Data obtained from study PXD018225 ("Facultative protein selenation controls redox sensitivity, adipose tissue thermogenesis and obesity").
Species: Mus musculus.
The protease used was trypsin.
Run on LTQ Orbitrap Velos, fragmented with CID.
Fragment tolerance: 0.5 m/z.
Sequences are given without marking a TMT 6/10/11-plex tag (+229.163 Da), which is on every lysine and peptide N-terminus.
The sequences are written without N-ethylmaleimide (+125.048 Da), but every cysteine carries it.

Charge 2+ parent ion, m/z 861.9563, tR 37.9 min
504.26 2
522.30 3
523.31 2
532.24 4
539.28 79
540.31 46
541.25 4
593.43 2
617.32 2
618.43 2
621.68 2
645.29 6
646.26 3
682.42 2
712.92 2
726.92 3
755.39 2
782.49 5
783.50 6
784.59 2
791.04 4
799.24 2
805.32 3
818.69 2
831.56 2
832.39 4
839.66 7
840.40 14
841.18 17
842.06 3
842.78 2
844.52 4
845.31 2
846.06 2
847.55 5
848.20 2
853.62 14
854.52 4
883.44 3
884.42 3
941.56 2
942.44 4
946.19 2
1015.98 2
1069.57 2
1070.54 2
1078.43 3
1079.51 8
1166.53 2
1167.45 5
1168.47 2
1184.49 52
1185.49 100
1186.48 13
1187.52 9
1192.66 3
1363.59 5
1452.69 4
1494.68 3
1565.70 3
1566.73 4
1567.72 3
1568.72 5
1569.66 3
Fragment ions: 539.28 y5, 1184.49 b8, 840.40 y7, 853.62 prec-17(2+), 645.29 b4, 782.49 b5, 1167.45 b8-17, 532.24 b3, 883.44 b6, 1078.43 y9, 522.30 y5-17, 646.26 b4 M+1, 617.32 a4, 941.56 y8, 1166.53 b8-18, 1168.47 b8-17 M+1, 1069.57 b7, 504.26 a3
Candidate sequences:
* MGNLHTWDGPLPR	99%
Chemical formula: C74[13C]4H120N21[15N]O20S
Calculated monoisotopic mass: 1721.8874 Da
Error: +6.1 ppm
Share of listed intensity explained: 39%
Bonds covered: 6 of 12
From protein: Alpha-N-acetylglucosaminidase (Naglu, O88325)
Residues whose order the peaks leave open: M1-N3, G9-R13